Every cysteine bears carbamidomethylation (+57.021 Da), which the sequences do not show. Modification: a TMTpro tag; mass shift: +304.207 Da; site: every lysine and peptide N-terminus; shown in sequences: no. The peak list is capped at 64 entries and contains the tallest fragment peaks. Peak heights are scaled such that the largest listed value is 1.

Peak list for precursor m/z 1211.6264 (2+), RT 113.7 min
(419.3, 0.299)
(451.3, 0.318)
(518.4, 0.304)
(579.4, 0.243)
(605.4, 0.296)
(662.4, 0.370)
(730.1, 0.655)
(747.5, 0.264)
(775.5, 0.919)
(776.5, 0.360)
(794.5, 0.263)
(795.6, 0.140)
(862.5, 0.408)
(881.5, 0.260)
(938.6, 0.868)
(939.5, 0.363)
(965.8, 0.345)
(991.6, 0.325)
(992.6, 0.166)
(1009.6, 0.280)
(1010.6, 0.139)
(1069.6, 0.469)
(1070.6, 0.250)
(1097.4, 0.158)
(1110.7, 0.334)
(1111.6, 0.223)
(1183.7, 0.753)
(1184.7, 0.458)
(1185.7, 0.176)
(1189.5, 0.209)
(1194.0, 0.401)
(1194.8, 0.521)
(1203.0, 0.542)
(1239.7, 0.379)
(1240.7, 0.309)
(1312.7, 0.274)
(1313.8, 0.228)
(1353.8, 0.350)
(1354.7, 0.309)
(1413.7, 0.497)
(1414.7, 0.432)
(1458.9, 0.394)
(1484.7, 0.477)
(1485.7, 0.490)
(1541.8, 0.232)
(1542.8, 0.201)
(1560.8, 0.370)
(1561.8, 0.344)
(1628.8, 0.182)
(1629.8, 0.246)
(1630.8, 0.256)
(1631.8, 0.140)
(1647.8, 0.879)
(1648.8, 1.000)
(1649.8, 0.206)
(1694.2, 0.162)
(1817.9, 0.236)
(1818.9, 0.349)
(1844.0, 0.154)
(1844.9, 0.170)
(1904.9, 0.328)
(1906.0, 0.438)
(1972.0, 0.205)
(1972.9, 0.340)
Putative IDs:
1. NVSGISFTENMGSSQQK (0.99)
Modified residues: only the fixed ones
Formula: C90[13C]14H170N24[15N]4O35S
Precursor error: -3.0 ppm
Share of listed intensity explained: 79%
Bond coverage: 15 of 16
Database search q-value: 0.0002
Protein match: E3 SUMO-protein ligase RanBP2 (RANBP2, P49792)
Order not fixed by the main ion series: S14-Q15
Assigned peaks:
* 419.3 = b1
* 451.3 = y1
* 518.4 = b2
* 579.4 = y2
* 605.4 = b3
* 662.4 = b4
* 747.5 = a5
* 775.5 = b5
* 776.5 = b5 iso1
* 794.5 = y4
* 795.6 = y4 iso1
* 862.5 = b6
* 881.5 = y5
* 938.6 = y6
* 939.5 = y6 iso1
* 991.6 = b7-H2O
* 1009.6 = b7
* 1010.6 = b7 iso1
* 1069.6 = y7
* 1070.6 = y7 iso1
* 1110.7 = b8
* 1111.6 = b8 iso1
* 1183.7 = y8
* 1184.7 = y8 iso1
* 1203.0 = precursor-H2O++
* 1239.7 = b9
* 1240.7 = b9 iso1
* 1312.7 = y9
* 1313.8 = y9 iso1
* 1353.8 = b10
* 1354.7 = b10 iso1
* 1413.7 = y10
* 1414.7 = y10 iso1
* 1484.7 = b11
* 1485.7 = b11 iso1
* 1541.8 = b12
* 1560.8 = y11
* 1561.8 = y11 iso1
* 1628.8 = b13
* 1629.8 = y12-H2O
* 1647.8 = y12
* 1648.8 = y12 iso1
* 1817.9 = y14
* 1844.0 = b15
* 1844.9 = b15 iso1
* 1904.9 = y15
* 1906.0 = y15 iso1
* 1972.0 = b16

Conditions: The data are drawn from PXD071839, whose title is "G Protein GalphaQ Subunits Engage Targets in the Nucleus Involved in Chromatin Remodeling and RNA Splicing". Material from Homo sapiens was analysed. Experimental condition: strain: HEK293A; material: cells; extract: streptavidin pulldown of biotinylated proteins; multiplexed conditions: Galphaq(Q209L)-TurboID, Galphaq(wild type)-TurboID, TurboID-CaaX control. Protease: trypsin. Fragment spectra were generated by CID and measured on Orbitrap Fusion. Fragment masses are of low resolution, good to about 0.5 m/z.